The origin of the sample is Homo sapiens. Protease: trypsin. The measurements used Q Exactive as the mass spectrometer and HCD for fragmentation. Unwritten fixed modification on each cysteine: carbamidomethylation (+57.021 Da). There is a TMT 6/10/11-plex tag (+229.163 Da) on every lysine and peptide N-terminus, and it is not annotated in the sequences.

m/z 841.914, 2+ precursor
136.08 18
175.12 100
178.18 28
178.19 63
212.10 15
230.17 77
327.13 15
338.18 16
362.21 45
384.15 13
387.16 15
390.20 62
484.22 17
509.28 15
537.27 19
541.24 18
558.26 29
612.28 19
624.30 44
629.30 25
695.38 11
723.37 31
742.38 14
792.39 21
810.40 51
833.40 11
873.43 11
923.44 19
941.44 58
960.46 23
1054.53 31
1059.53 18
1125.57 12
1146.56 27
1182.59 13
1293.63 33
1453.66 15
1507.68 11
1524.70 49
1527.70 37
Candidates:
  CFSVSMLAGPNDR 0.99
Modifications: only the fixed ones | Theoretical neutral mass: 1681.8119 Da | Matched intensity: 79% | Bond coverage: 10 of 12 | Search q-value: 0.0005 | From protein: Ubiquitin recognition factor in ER-associated degradation protein 1 (UFD1, Q92890) | Measured neutral mass: 1681.813 Da | Stretches of unproven order: P10-D12
Ion assignments: 175.12: y1; 230.17: intact tag; 390.20: b1; 941.44: b6; 810.40: b5; 362.21: a1; 624.30: b3; 1293.63: y12; 723.37: b4; 1054.53: b7; 558.26: y5; 1146.56: y11; 629.30: y6; 960.46: y9; 792.39: b5-H2O; 537.27: b2; 612.28: y6-NH3; 923.44: b6-H2O; 541.24: y5-NH3; 1059.53: y10; 484.22: y4-NH3; 509.28: a2; 387.16: y3-NH3; 327.13: int PND; 212.10: int PN; 742.38: y7; 1182.59: b9; 384.15: int GPND; 1125.57: b8; 833.40: precursor-NH3 2+; 695.38: a4; 873.43: y8